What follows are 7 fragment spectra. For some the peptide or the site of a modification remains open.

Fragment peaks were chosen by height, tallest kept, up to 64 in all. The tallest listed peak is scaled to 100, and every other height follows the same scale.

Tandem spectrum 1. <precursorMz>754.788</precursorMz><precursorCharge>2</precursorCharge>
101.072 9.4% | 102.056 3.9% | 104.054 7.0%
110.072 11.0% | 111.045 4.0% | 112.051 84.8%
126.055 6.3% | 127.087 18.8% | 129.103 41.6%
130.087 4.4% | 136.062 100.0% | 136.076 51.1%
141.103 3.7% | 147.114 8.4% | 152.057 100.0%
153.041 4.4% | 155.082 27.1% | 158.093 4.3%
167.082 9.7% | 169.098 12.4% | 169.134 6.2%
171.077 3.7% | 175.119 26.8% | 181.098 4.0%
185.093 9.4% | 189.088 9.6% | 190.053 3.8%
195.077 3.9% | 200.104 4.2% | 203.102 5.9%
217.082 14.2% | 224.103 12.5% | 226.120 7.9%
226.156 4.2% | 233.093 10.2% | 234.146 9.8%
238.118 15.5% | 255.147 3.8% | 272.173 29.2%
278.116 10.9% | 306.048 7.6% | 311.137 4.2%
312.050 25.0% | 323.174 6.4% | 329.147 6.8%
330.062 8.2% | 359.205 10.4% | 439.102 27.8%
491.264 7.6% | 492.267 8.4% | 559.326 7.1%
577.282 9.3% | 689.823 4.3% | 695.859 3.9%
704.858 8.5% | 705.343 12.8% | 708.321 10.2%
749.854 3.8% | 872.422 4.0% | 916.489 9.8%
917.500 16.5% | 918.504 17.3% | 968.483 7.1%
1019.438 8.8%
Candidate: YNNGS(+79.97)GQMSMSPR
Est. probability: 99%
Could also be: n/a
Modified residues: phosphorylation on S5 | Elemental formula: C56H90N19O24PS2 | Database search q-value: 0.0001 | From protein: Protein kinase Yak1 (prk-2, Q7SBT7) | Protein positions: 20-32 | Protein's organism: Neurospora crassa
Assigned peaks:
101.072 9.4% Imm-Q | 102.056 3.9% n/a | 104.054 7.0% Imm-M
110.072 11.0% n/a | 111.045 4.0% n/a | 112.051 84.8% n/a
126.055 6.3% n/a | 127.087 18.8% n/a | 129.103 41.6% n/a
130.087 4.4% n/a | 136.062 100.0% n/a | 136.076 51.1% Imm-Y
141.103 3.7% n/a | 147.114 8.4% n/a | 152.057 100.0% n/a
153.041 4.4% n/a | 155.082 27.1% n/a | 158.093 4.3% y1-NH3
167.082 9.7% n/a | 169.098 12.4% n/a | 169.134 6.2% n/a
171.077 3.7% n/a | 175.119 26.8% y1 | 181.098 4.0% n/a
185.093 9.4% n/a | 189.088 9.6% n/a | 190.053 3.8% n/a
195.077 3.9% n/a | 200.104 4.2% n/a | 203.102 5.9% n/a
217.082 14.2% n/a | 224.103 12.5% n/a | 226.120 7.9% n/a
226.156 4.2% n/a | 233.093 10.2% n/a | 234.146 9.8% n/a
238.118 15.5% n/a | 255.147 3.8% y2-NH3 | 272.173 29.2% y2
278.116 10.9% b2 | 306.048 7.6% n/a | 311.137 4.2% n/a
312.050 25.0% n/a | 323.174 6.4% n/a | 329.147 6.8% n/a
330.062 8.2% n/a | 359.205 10.4% y3 | 439.102 27.8% n/a
491.264 7.6% n/a | 492.267 8.4% n/a | 559.326 7.1% n/a
577.282 9.3% y5 | 689.823 4.3% n/a | 695.859 3.9% n/a
704.858 8.5% n/a | 705.343 12.8% n/a | 708.321 10.2% y6
749.854 3.8% n/a | 872.422 4.0% n/a | 916.489 9.8% n/a
917.500 16.5% n/a | 918.504 17.3% n/a | 968.483 7.1% n/a
1019.438 8.8% y10-H3PO4

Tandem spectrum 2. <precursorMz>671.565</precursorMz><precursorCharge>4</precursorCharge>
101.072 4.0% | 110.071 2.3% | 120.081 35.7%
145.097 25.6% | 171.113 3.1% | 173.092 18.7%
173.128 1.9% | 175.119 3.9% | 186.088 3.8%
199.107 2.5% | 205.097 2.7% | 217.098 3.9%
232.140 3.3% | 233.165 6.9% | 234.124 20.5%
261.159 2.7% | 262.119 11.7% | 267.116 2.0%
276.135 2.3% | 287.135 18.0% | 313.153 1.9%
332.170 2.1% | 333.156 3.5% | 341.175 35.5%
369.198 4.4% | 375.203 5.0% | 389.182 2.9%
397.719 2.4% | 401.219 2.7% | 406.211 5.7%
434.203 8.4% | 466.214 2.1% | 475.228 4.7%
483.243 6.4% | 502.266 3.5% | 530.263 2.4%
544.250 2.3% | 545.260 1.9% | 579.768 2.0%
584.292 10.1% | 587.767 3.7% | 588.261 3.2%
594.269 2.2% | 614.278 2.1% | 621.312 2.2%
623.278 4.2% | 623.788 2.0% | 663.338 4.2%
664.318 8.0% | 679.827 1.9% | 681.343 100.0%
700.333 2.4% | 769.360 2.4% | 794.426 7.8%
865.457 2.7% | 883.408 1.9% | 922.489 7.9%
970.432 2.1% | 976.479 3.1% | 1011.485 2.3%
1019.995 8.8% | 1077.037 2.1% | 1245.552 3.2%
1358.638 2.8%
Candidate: TANFLSGSSRPQS(+79.97)SGGFGAIPTNHGR
Est. probability: 30%
Could also be: TANFLSGSSRPQSS(+79.97)GGFGAIPTNHGR (30%); TANFLSGS(+79.97)SRPQSSGGFGAIPTNHGR (20%); TANFLSGSS(+79.97)RPQSSGGFGAIPTNHGR (20%)
From protein: non-specific serine/threonine protein kinase (stk-50, Q7RVX6) | Protein positions: 122-147 | Protein's organism: Neurospora crassa
Assigned peaks (first sequence):
101.072 4.0% Imm-Q | 110.071 2.3% Imm-H | 120.081 35.7% Imm-F
145.097 25.6% a2 | 171.113 3.1% internal PT-CO | 173.092 18.7% b2
173.128 1.9% n/a | 175.119 3.9% y1 | 186.088 3.8% internal AN
199.107 2.5% internal PT | 205.097 2.7% internal GF | 217.098 3.9% n/a
232.140 3.3% y2 | 233.165 6.9% internal FL-CO | 234.124 20.5% internal NF-CO
261.159 2.7% internal FL | 262.119 11.7% internal NF | 267.116 2.0% n/a
276.135 2.3% internal FGA | 287.135 18.0% b3 | 313.153 1.9% internal PTN
332.170 2.1% y6-H2O++ | 333.156 3.5% internal ANF | 341.175 35.5% y6++
369.198 4.4% y3 | 375.203 5.0% internal NFL | 389.182 2.9% n/a
397.719 2.4% y7++ | 401.219 2.7% n/a | 406.211 5.7% a4
434.203 8.4% b4 | 466.214 2.1% y4-NH3 | 475.228 4.7% n/a
483.243 6.4% y4 | 502.266 3.5% n/a | 530.263 2.4% b5-NH3
544.250 2.3% n/a | 545.260 1.9% n/a | 579.768 2.0% n/a
584.292 10.1% y5 | 587.767 3.7% n/a | 588.261 3.2% n/a
594.269 2.2% n/a | 614.278 2.1% n/a | 621.312 2.2% n/a
623.278 4.2% n/a | 623.788 2.0% n/a | 663.338 4.2% y6-H2O
664.318 8.0% y6-NH3 | 679.827 1.9% n/a | 681.343 100.0% y6
700.333 2.4% n/a | 769.360 2.4% n/a | 794.426 7.8% y7
865.457 2.7% y8 | 883.408 1.9% n/a | 922.489 7.9% y9
970.432 2.1% n/a | 976.479 3.1% y20-H3PO4++ | 1011.485 2.3% n/a
1019.995 8.8% y21-H3PO4++ | 1077.037 2.1% n/a | 1245.552 3.2% n/a
1358.638 2.8% n/a

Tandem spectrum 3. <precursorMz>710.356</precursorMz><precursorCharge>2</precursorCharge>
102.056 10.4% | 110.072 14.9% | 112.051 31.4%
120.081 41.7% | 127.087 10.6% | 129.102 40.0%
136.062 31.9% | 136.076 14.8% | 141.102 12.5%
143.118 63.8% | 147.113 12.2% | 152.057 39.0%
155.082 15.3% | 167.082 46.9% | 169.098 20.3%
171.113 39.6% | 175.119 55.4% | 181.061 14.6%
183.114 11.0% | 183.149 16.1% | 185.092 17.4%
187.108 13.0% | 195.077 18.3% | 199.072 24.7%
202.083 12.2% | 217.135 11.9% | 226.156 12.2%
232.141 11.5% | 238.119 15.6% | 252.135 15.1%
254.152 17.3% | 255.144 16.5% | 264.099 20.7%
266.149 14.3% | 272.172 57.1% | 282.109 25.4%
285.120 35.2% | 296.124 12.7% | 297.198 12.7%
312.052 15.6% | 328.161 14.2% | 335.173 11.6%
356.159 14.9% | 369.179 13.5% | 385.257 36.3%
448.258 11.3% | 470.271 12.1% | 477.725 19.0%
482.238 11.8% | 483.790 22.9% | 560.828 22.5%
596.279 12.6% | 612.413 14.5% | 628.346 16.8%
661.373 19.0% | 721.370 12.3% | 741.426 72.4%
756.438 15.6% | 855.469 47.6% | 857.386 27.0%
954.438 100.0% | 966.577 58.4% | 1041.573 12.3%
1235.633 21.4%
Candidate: SNT(+79.97)APIKQDIPR
Est. probability: 99%
Could also be: n/a
Modified residues: phosphorylation on T3 | Elemental formula: C57H99N18O22P | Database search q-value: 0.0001 | From protein: DUF726 domain-containing protein (NCU02065, Q7SEZ8) | Protein positions: 856-867 | Protein's organism: Neurospora crassa
Assigned peaks:
102.056 10.4% n/a | 110.072 14.9% n/a | 112.051 31.4% n/a
120.081 41.7% n/a | 127.087 10.6% n/a | 129.102 40.0% n/a
136.062 31.9% n/a | 136.076 14.8% n/a | 141.102 12.5% n/a
143.118 63.8% n/a | 147.113 12.2% n/a | 152.057 39.0% n/a
155.082 15.3% n/a | 167.082 46.9% n/a | 169.098 20.3% n/a
171.113 39.6% n/a | 175.119 55.4% y1 | 181.061 14.6% n/a
183.114 11.0% n/a | 183.149 16.1% n/a | 185.092 17.4% n/a
187.108 13.0% n/a | 195.077 18.3% n/a | 199.072 24.7% n/a
202.083 12.2% b2 | 217.135 11.9% n/a | 226.156 12.2% n/a
232.141 11.5% n/a | 238.119 15.6% n/a | 252.135 15.1% n/a
254.152 17.3% n/a | 255.144 16.5% y2-NH3 | 264.099 20.7% n/a
266.149 14.3% n/a | 272.172 57.1% y2 | 282.109 25.4% n/a
285.120 35.2% b3-H3PO4 | 296.124 12.7% n/a | 297.198 12.7% n/a
312.052 15.6% n/a | 328.161 14.2% n/a | 335.173 11.6% n/a
356.159 14.9% b4-H3PO4 | 369.179 13.5% n/a | 385.257 36.3% y3
448.258 11.3% n/a | 470.271 12.1% n/a | 477.725 19.0% n/a
482.238 11.8% n/a | 483.790 22.9% y8++ | 560.828 22.5% y10-H3PO4++
596.279 12.6% n/a | 612.413 14.5% n/a | 628.346 16.8% y5
661.373 19.0% prec-H3PO4++ | 721.370 12.3% n/a | 741.426 72.4% n/a
756.438 15.6% y6 | 855.469 47.6% n/a | 857.386 27.0% n/a
954.438 100.0% n/a | 966.577 58.4% y8 | 1041.573 12.3% n/a
1235.633 21.4% n/a

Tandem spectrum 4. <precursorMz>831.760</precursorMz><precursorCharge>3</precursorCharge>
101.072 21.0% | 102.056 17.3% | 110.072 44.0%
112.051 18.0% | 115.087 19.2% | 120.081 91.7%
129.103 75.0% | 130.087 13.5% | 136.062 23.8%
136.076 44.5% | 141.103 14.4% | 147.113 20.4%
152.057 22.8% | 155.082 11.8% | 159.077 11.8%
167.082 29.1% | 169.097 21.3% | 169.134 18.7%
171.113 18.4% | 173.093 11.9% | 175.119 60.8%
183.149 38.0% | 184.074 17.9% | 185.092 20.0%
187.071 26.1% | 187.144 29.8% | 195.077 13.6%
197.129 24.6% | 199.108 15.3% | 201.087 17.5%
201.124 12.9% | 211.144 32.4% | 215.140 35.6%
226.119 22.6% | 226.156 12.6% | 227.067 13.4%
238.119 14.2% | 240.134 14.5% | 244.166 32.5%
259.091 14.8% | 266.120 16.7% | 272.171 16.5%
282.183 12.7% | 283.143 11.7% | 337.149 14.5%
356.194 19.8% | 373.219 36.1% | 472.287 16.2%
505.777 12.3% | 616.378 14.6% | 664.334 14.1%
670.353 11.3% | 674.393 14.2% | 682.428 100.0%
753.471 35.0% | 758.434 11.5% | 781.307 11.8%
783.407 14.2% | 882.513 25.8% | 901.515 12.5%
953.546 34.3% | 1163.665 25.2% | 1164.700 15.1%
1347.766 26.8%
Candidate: LTTS(+79.97)PVTTHQPSPLAEAPLVPTR
Est. probability: 65%
Could also be: LTTSPVT(+79.97)THQPSPLAEAPLVPTR (5%); LTT(+79.97)SPVTTHQPSPLAEAPLVPTR (5%); LTTSPVTT(+79.97)HQPSPLAEAPLVPTR (5%); anything else (20%)
From protein: Uncharacterized protein (NCU02730, Q7SGB9) | Protein positions: 125-147 | Protein's organism: Neurospora crassa
Assigned peaks (first sequence):
101.072 21.0% Imm-Q | 102.056 17.3% Imm-E | 110.072 44.0% Imm-H
112.051 18.0% n/a | 115.087 19.2% n/a | 120.081 91.7% n/a
129.103 75.0% n/a | 130.087 13.5% n/a | 136.062 23.8% n/a
136.076 44.5% n/a | 141.103 14.4% n/a | 147.113 20.4% n/a
152.057 22.8% n/a | 155.082 11.8% n/a | 159.077 11.8% n/a
167.082 29.1% n/a | 169.097 21.3% n/a | 169.134 18.7% n/a
171.113 18.4% n/a | 173.093 11.9% n/a | 175.119 60.8% y1
183.149 38.0% n/a | 184.074 17.9% n/a | 185.092 20.0% n/a
187.071 26.1% n/a | 187.144 29.8% a2 | 195.077 13.6% n/a
197.129 24.6% b2-H2O | 199.108 15.3% n/a | 201.087 17.5% n/a
201.124 12.9% n/a | 211.144 32.4% n/a | 215.140 35.6% b2
226.119 22.6% n/a | 226.156 12.6% n/a | 227.067 13.4% n/a
238.119 14.2% n/a | 240.134 14.5% n/a | 244.166 32.5% n/a
259.091 14.8% n/a | 266.120 16.7% n/a | 272.171 16.5% n/a
282.183 12.7% internal PLA | 283.143 11.7% n/a | 337.149 14.5% n/a
356.194 19.8% y3-NH3 | 373.219 36.1% y3 | 472.287 16.2% y4
505.777 12.3% n/a | 616.378 14.6% n/a | 664.334 14.1% n/a
670.353 11.3% n/a | 674.393 14.2% y13++ | 682.428 100.0% y6
753.471 35.0% y7 | 758.434 11.5% n/a | 781.307 11.8% n/a
783.407 14.2% n/a | 882.513 25.8% y8 | 901.515 12.5% n/a
953.546 34.3% y9 | 1163.665 25.2% y11 | 1164.700 15.1% n/a
1347.766 26.8% y13

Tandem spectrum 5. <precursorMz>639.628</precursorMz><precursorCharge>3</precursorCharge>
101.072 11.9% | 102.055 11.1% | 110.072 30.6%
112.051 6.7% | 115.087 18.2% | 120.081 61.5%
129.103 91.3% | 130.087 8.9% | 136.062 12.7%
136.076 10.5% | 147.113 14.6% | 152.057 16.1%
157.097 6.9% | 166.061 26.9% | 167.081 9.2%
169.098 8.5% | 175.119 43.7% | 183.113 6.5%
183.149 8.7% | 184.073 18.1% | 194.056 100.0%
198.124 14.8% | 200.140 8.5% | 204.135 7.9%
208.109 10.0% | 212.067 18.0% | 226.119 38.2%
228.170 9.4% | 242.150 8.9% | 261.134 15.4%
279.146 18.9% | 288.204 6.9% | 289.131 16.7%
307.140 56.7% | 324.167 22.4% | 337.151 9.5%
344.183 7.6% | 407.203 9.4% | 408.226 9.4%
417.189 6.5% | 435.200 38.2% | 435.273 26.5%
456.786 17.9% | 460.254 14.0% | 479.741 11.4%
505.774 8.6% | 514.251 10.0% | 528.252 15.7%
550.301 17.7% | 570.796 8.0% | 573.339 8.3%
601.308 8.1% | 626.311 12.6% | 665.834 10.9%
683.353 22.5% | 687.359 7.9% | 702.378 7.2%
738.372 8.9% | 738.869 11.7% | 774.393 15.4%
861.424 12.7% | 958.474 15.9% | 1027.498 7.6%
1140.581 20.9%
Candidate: TGS(+79.97)PEKPLSDMGLVSYR
Est. probability: 45%
Could also be: KALDRVEC(+57.02)NQY(+79.97)SPTR (10%); anything else (45%)
Assigned peaks (first sequence):
101.072 11.9% n/a | 102.055 11.1% Imm-E | 110.072 30.6% n/a
112.051 6.7% n/a | 115.087 18.2% n/a | 120.081 61.5% n/a
129.103 91.3% n/a | 130.087 8.9% n/a | 136.062 12.7% n/a
136.076 10.5% Imm-Y | 147.113 14.6% n/a | 152.057 16.1% n/a
157.097 6.9% n/a | 166.061 26.9% n/a | 167.081 9.2% n/a
169.098 8.5% n/a | 175.119 43.7% y1 | 183.113 6.5% n/a
183.149 8.7% n/a | 184.073 18.1% n/a | 194.056 100.0% n/a
198.124 14.8% n/a | 200.140 8.5% n/a | 204.135 7.9% n/a
208.109 10.0% n/a | 212.067 18.0% n/a | 226.119 38.2% n/a
228.170 9.4% n/a | 242.150 8.9% n/a | 261.134 15.4% n/a
279.146 18.9% n/a | 288.204 6.9% n/a | 289.131 16.7% n/a
307.140 56.7% n/a | 324.167 22.4% n/a | 337.151 9.5% n/a
344.183 7.6% n/a | 407.203 9.4% y3-H2O | 408.226 9.4% n/a
417.189 6.5% n/a | 435.200 38.2% n/a | 435.273 26.5% n/a
456.786 17.9% n/a | 460.254 14.0% n/a | 479.741 11.4% n/a
505.774 8.6% n/a | 514.251 10.0% y9++ | 528.252 15.7% n/a
550.301 17.7% n/a | 570.796 8.0% y10++ | 573.339 8.3% n/a
601.308 8.1% n/a | 626.311 12.6% n/a | 665.834 10.9% n/a
683.353 22.5% n/a | 687.359 7.9% n/a | 702.378 7.2% n/a
738.372 8.9% n/a | 738.869 11.7% y13-H2O++ | 774.393 15.4% n/a
861.424 12.7% n/a | 958.474 15.9% n/a | 1027.498 7.6% y9
1140.581 20.9% y10

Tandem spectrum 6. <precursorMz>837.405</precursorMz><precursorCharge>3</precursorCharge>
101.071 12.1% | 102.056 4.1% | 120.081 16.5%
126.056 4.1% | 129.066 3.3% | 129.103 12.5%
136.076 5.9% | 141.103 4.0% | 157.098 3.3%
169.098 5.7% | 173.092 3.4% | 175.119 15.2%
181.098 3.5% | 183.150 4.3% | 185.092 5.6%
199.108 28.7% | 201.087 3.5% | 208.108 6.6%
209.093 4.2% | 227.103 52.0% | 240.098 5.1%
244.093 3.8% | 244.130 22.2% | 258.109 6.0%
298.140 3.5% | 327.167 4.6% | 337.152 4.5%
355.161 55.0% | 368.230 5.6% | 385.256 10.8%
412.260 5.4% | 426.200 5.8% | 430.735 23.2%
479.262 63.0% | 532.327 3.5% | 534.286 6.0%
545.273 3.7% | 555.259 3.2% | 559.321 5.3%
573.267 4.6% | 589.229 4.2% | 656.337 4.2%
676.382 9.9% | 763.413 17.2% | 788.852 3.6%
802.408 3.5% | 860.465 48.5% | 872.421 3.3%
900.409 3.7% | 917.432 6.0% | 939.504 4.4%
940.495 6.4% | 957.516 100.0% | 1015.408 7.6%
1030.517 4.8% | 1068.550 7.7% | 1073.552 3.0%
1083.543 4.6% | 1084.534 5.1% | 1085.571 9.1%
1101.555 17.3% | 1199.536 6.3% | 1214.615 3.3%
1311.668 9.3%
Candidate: KT(+79.97)VTFNEDLAPEQPPSGSFPIR
Est. probability: 55%
Could also be: KTVT(+79.97)FNEDLAPEQPPSGSFPIR (40%)
From protein: Transcription factor Rba50 (NCU06859, Q7S0F6) | Protein positions: 204-225 | Protein's organism: Neurospora crassa
Assigned peaks (first sequence):
101.071 12.1% Imm-Q | 102.056 4.1% Imm-E | 120.081 16.5% Imm-F
126.056 4.1% n/a | 129.066 3.3% n/a | 129.103 12.5% n/a
136.076 5.9% n/a | 141.103 4.0% internal AP-CO | 157.098 3.3% internal PS-CO
169.098 5.7% internal AP | 173.092 3.4% n/a | 175.119 15.2% y1
181.098 3.5% n/a | 183.150 4.3% n/a | 185.092 5.6% internal PS
199.108 28.7% internal PE-CO | 201.087 3.5% n/a | 208.108 6.6% n/a
209.093 4.2% internal PE-H2O | 227.103 52.0% internal PE | 240.098 5.1% internal EQ-H2O
244.093 3.8% internal NE | 244.130 22.2% n/a | 258.109 6.0% internal EQ
298.140 3.5% internal APE | 327.167 4.6% n/a | 337.152 4.5% internal PEQ-H2O
355.161 55.0% internal PEQ | 368.230 5.6% y3-NH3 | 385.256 10.8% y3
412.260 5.4% b4-H3PO4 | 426.200 5.8% internal APEQ | 430.735 23.2% y8++
479.262 63.0% y9++ | 532.327 3.5% y4 | 534.286 6.0% y10-H2O++
545.273 3.7% n/a | 555.259 3.2% n/a | 559.321 5.3% b5-H3PO4
573.267 4.6% internal PPSGSF | 589.229 4.2% n/a | 656.337 4.2% y12++
676.382 9.9% y6 | 763.413 17.2% y7 | 788.852 3.6% n/a
802.408 3.5% b7-H3PO4 | 860.465 48.5% y8 | 872.421 3.3% n/a
900.409 3.7% n/a | 917.432 6.0% b8-H3PO4 | 939.504 4.4% y9-H2O
940.495 6.4% y9-NH3 | 957.516 100.0% y9 | 1015.408 7.6% b8
1030.517 4.8% b9-H3PO4 | 1068.550 7.7% y10-NH3 | 1073.552 3.0% n/a
1083.543 4.6% n/a | 1084.534 5.1% n/a | 1085.571 9.1% y10
1101.555 17.3% b10-H3PO4 | 1199.536 6.3% b10 | 1214.615 3.3% y11
1311.668 9.3% y12

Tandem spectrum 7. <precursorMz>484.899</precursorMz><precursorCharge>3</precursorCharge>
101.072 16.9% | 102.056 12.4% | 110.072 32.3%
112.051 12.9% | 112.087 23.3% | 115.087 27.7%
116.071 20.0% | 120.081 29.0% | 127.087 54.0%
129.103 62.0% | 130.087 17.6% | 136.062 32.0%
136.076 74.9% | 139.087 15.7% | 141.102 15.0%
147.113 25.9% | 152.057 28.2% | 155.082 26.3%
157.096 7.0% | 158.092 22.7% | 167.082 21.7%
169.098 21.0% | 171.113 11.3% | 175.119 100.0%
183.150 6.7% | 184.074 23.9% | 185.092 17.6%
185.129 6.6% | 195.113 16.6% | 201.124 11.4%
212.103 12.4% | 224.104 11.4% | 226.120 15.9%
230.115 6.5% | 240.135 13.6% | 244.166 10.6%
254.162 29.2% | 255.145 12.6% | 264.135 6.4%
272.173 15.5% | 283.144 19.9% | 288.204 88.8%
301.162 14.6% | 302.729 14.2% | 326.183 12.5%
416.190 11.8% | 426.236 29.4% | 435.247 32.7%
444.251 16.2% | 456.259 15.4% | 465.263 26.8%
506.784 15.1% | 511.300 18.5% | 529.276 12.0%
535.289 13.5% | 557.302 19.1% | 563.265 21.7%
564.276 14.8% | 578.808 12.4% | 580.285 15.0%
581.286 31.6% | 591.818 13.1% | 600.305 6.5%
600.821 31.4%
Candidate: GPSTT(+79.97)PSRAETLR
Est. probability: 75%
Could also be: GPSTTPSRAET(+79.97)LR (10%); GPSTTPS(+79.97)RAETLR (5%)
From protein: AMI1 protein (eat-3, Q7SDY4) | Protein positions: 1973-1985 | Protein's organism: Neurospora crassa
Assigned peaks (first sequence):
101.072 16.9% n/a | 102.056 12.4% Imm-E | 110.072 32.3% n/a
112.051 12.9% n/a | 112.087 23.3% Imm-R-NH3 | 115.087 27.7% n/a
116.071 20.0% n/a | 120.081 29.0% n/a | 127.087 54.0% a2
129.103 62.0% n/a | 130.087 17.6% n/a | 136.062 32.0% n/a
136.076 74.9% n/a | 139.087 15.7% n/a | 141.102 15.0% n/a
147.113 25.9% n/a | 152.057 28.2% n/a | 155.082 26.3% b2
157.096 7.0% n/a | 158.092 22.7% y1-NH3 | 167.082 21.7% n/a
169.098 21.0% n/a | 171.113 11.3% n/a | 175.119 100.0% y1
183.150 6.7% n/a | 184.074 23.9% n/a | 185.092 17.6% n/a
185.129 6.6% n/a | 195.113 16.6% n/a | 201.124 11.4% n/a
212.103 12.4% n/a | 224.104 11.4% b3-H2O | 226.120 15.9% n/a
230.115 6.5% n/a | 240.135 13.6% n/a | 244.166 10.6% n/a
254.162 29.2% n/a | 255.145 12.6% n/a | 264.135 6.4% n/a
272.173 15.5% n/a | 283.144 19.9% n/a | 288.204 88.8% y2
301.162 14.6% n/a | 302.729 14.2% n/a | 326.183 12.5% n/a
416.190 11.8% n/a | 426.236 29.4% n/a | 435.247 32.7% n/a
444.251 16.2% n/a | 456.259 15.4% y8-H2O++ | 465.263 26.8% y8++
506.784 15.1% y9-H3PO4++ | 511.300 18.5% n/a | 529.276 12.0% n/a
535.289 13.5% n/a | 557.302 19.1% y10-H3PO4++ | 563.265 21.7% n/a
564.276 14.8% n/a | 578.808 12.4% n/a | 580.285 15.0% n/a
581.286 31.6% n/a | 591.818 13.1% n/a | 600.305 6.5% n/a
600.821 31.4% y11-H3PO4++

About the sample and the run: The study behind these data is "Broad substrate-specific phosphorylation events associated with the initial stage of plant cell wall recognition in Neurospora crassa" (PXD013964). The sample under study is from Neurospora crassa. The peptides result from digestion with trypsin. Spectra were acquired on Q Exactive.